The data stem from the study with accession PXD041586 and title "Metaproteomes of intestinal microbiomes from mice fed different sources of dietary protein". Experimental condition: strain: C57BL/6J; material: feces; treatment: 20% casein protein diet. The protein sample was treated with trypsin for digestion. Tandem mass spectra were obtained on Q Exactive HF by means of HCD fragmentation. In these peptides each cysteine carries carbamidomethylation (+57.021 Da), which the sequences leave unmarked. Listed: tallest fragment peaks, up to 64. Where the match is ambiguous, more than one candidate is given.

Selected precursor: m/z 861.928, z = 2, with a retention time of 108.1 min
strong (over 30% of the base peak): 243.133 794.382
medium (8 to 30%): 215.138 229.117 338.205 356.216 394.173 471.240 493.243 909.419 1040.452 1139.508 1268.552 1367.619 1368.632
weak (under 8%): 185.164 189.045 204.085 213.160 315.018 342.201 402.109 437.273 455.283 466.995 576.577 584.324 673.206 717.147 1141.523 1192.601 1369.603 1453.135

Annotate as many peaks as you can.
{"394.173": "y3", "493.243": "y4", "794.382": "y7", "909.419": "y8", "1040.452": "y9", "1139.508": "y10", "1268.552": "y11", "1367.619": "y12", "243.133": "b2", "356.216": "b3", "455.283": "b4", "584.324": "b5", "338.205": "b3-H2O", "437.273": "b4-H2O", "215.138": "a2", "185.164": "internal LV-CO", "213.160": "internal LV", "229.117": "internal VE", "342.201": "internal LVE", "1368.632": "y12 isotope"}

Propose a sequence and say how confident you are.
EILVEVMDPGFVCSK
How sure: near certain

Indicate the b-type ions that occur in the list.
b2, b3, b4 and b5.

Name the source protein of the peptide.
Prosaposin (Psap, Q61207, Mus musculus), residues 497 to 511.

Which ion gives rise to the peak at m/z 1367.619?
The ion at m/z 1367.619 is y12, corresponding to the last 12 residues (VEVMDPGFVCSK), charge 1+.